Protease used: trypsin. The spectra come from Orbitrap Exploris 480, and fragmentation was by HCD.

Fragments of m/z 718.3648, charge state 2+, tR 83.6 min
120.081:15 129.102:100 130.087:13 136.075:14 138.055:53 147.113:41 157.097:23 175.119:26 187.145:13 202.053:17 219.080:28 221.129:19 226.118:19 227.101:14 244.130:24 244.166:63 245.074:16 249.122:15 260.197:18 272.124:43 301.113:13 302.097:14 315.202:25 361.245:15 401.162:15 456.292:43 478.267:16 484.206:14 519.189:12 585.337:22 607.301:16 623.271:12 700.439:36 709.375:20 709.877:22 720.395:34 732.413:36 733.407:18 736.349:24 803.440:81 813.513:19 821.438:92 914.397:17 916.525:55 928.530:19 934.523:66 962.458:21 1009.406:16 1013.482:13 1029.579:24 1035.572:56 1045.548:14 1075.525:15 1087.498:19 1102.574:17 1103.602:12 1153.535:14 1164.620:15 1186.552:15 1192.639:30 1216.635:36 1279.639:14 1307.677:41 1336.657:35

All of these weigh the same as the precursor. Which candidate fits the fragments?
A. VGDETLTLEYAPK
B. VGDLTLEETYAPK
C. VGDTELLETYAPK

A fits best. b and y ion matches: 15 for A, 9 for B and 11 for C.

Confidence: 90%
Fragment annotation:
a(2): 129.102
y(1)-NH3: 130.087
Y immonium: 136.075
y(1): 147.113
b(2): 157.097
a(3): 244.130
y(2): 244.166
int(DE): 245.074
b(3): 272.124
int(GDE): 302.097
y(3): 315.202
b(4): 401.162
y(4): 478.267
b(5)-H2O: 484.206
y(5): 607.301
parent-H2O++: 709.375
parent-H2O++ 13C: 709.877
y(6): 720.395
y(7)-H2O: 803.440
y(7): 821.438
y(8)-H2O: 916.525
y(8): 934.523
y(9): 1035.572
y(10): 1164.620
y(11): 1279.639
y(12): 1336.657
Further peaks fit a co-eluting peptide: AM(ox)NGEIAFEPALR (2+, m/z 717.86): y(1) 175.119, b(2) 219.080, y(4) 456.292, b(5) 519.189, y(5) 585.337, y(11) 1216.635